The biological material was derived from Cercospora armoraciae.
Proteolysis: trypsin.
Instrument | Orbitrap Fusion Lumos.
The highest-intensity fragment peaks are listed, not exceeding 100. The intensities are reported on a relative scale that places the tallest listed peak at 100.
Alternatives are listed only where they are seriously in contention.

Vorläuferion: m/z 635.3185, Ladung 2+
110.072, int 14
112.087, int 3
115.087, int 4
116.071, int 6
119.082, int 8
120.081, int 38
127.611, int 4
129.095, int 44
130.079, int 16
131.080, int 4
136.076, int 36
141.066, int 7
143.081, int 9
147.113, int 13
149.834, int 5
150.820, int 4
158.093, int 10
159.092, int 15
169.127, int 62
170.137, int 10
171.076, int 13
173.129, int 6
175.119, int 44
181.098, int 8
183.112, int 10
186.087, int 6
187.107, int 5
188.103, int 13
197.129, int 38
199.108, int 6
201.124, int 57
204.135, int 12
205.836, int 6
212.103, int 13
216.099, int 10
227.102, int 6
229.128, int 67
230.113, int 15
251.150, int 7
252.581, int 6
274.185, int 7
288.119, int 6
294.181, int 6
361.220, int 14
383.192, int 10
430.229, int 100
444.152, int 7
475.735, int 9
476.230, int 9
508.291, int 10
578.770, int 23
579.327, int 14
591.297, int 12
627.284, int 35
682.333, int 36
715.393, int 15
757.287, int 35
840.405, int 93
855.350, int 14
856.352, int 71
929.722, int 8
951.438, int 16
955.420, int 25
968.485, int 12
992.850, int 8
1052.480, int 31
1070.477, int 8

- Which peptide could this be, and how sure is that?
  LSTQGTCAFSVR
Confidence: 0.99

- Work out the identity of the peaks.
  b(4) = 430.229, y(8) = 840.405, b(2) = 201.124, y(1) = 175.119, immonium F = 120.081, y(6) = 682.333, y(10)-NH3 = 1052.480, y(11)²⁺ = 578.770, y(9)-NH3 = 951.438, TQ internal = 230.113, y(5) = 579.327, y(3) = 361.220, TQ-H2O internal = 212.103, b(2)-H2O = 183.112, y(7)-H2O²⁺ = 383.192, y(4) = 508.291, y(1)-NH3 = 158.093, y(9)-H2O²⁺ = 475.735, y(2) = 274.185, QG internal = 186.087, a(2) = 173.129, SV internal = 187.107, immonium R-NH3 = 112.087

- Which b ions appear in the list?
  b2 and b4.

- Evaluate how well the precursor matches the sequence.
  The calculated m/z is 635.3164, so the error is +3.2 ppm.

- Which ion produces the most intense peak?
  Peak m/z 430.229 -> b(4): the first 4 residues (LSTQ), charge 1+.

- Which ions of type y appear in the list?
  y1, y2, y3, y4, y5, y6, y8 and y11.